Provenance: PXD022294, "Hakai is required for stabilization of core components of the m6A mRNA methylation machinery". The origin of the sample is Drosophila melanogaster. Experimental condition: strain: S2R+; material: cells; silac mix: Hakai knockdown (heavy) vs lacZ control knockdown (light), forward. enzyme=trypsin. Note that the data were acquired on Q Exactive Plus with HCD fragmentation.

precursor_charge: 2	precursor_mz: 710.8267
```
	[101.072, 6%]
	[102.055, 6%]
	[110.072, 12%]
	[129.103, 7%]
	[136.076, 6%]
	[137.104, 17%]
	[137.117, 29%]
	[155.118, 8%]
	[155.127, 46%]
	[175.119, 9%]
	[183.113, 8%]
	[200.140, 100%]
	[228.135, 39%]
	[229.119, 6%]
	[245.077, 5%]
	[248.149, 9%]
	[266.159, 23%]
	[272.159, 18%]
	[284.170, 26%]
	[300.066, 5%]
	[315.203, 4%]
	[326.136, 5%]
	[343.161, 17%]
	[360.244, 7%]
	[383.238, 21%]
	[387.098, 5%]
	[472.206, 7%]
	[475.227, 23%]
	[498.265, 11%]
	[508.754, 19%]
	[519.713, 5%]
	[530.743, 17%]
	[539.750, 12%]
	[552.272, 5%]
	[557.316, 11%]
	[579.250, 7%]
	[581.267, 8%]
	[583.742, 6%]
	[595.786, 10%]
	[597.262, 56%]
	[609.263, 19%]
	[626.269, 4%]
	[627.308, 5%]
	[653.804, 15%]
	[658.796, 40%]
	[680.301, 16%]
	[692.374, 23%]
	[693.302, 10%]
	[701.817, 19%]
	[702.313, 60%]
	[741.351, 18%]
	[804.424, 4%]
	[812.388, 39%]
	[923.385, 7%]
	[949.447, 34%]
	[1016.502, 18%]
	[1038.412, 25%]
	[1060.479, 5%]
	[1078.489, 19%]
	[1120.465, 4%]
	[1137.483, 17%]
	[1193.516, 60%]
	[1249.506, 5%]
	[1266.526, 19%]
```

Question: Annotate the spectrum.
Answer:
| m/z | ion |
|---|---|
| 200.140 | a(2) |
| 702.313 | precursor-17^2+ |
| 1193.516 | y(10) |
| 597.262 | y(10)^2+ |
| 155.127 | y(1) |
| 228.135 | b(2) |
| 812.388 | y(7) |
| 949.447 | y(8) |
| 137.117 | y(1)-18 |
| 284.170 | y(2) |
| 1038.412 | b(9) |
| 266.159 | y(2)-18 |
| 475.227 | y(8)^2+ |
| 383.238 | y(3) |
| 609.263 | b(5) |
| 1078.489 | y(9) |
| 701.817 | precursor-18^2+ |
| 1266.526 | b(11) |
| 741.351 | y(6) |
| 1137.483 | b(10) |
| 343.161 | b(3) |
| 530.743 | y(9)-18^2+ |
| 680.301 | b(6) |
| 653.804 | y(11)^2+ |
| 110.072 | H immonium |
| 539.750 | y(9)^2+ |
| 498.265 | y(4) |
| 581.267 | a(5) |
| 923.385 | b(8) |
| 472.206 | b(4) |
| 102.055 | E immonium |
| 229.119 | internal-ID |
| 627.308 | y(5) |
| 519.713 | b(9)^2+ |
| 1249.506 | b(11)-17 |
| 1060.479 | y(9)-18 |
| 326.136 | b(3)-17 |
| 245.077 | internal-DE |
| 1120.465 | b(10)-17 |

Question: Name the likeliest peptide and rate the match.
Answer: NIDEHANEDVEK[Label:13C(6)15N(2)]
Assignment confidence: 0.99
Close rivals: nothing close

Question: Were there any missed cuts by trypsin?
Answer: Missed cleavages: none.

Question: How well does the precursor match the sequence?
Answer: Calc. m/z 710.8252, error +2.2 ppm.

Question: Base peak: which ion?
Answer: The ion a(2) accounts for m/z 200.140: the first 2 residues (NI), charge 1+, minus CO.